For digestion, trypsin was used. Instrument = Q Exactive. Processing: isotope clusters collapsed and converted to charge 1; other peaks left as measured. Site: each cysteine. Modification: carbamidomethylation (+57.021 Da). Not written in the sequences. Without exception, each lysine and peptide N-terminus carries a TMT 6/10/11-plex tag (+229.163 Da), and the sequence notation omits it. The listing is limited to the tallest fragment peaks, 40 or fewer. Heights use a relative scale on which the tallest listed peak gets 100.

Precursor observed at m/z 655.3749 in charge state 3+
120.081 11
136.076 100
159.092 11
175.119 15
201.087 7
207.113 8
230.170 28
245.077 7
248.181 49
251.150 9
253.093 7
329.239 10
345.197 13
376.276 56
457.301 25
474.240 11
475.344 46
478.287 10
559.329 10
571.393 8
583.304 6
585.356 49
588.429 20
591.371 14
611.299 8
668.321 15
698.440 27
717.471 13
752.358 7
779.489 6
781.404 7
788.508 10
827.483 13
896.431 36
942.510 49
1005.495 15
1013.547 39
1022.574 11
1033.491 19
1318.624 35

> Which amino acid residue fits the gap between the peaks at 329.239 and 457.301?
A residue mass of 128.059, that of glutamine (Q), matches the observed gap of 128.062.

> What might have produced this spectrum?
VQQLEDAYAELVK [firm, 99%]

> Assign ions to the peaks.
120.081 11 ?
136.076 100 immonium Y
159.092 11 ?
175.119 15 ?
201.087 7 int AE
207.113 8 ?
230.170 28 intact tag
245.077 7 int ED
248.181 49 ?
251.150 9 ?
253.093 7 ?
329.239 10 b1
345.197 13 ?
376.276 56 y1
457.301 25 b2
474.240 11 ?
475.344 46 y2
478.287 10 ?
559.329 10 ?
571.393 8 ?
583.304 6 ?
585.356 49 b3
588.429 20 y3
591.371 14 ?
611.299 8 ?
668.321 15 ?
698.440 27 b4
717.471 13 y4
752.358 7 ?
779.489 6 ?
781.404 7 ?
788.508 10 y5
827.483 13 b5
896.431 36 ?
942.510 49 b6
1005.495 15 ?
1013.547 39 b7
1022.574 11 ?
1033.491 19 ?
1318.624 35 ?

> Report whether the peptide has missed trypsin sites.
No, none.

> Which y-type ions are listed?
y1, y2, y3, y4 and y5.